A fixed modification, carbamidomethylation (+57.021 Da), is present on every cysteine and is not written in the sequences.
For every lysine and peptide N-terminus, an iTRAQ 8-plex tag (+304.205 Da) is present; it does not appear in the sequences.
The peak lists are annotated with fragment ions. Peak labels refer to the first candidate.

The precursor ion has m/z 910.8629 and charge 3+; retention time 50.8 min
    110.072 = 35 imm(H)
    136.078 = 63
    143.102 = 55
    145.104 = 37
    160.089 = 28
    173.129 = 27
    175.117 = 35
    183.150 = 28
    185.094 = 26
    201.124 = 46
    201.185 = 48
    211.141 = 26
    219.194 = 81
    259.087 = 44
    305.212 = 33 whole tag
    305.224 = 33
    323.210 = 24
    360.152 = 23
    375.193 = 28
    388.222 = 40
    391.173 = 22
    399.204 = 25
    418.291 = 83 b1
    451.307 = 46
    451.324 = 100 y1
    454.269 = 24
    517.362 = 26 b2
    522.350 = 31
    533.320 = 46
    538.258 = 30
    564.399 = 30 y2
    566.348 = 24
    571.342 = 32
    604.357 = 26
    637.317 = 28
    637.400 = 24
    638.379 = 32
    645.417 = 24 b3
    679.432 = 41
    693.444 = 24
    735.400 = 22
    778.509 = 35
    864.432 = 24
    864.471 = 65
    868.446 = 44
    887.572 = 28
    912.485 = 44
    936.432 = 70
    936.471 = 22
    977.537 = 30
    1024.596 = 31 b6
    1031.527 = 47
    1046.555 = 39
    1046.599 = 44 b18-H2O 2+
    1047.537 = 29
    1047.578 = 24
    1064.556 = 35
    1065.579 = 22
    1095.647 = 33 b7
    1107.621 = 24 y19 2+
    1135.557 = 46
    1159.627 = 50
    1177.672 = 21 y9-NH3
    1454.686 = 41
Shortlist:
1) LVQIEHALTAVGSGQTSLGIK - fairly high, 90%
Mods: only the fixed ones
Molecular formula: C107[13C]14H208N32[15N]2O36
Matched intensity: 21%
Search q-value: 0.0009
Neutral mass: 2729.567 Da

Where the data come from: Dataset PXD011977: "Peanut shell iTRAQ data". The sample is from Arachis hypogaea. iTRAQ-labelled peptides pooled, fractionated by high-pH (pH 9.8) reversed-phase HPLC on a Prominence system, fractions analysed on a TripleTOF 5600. Conditions of this sample: run type: fraction series; material: shell; extract: high-pH reversed-phase peptide fraction; itraq channels: mixed treatment conditions. Proteins were subjected to digestion with trypsin. Measurements were performed with TripleTOF 5600 as the instrument.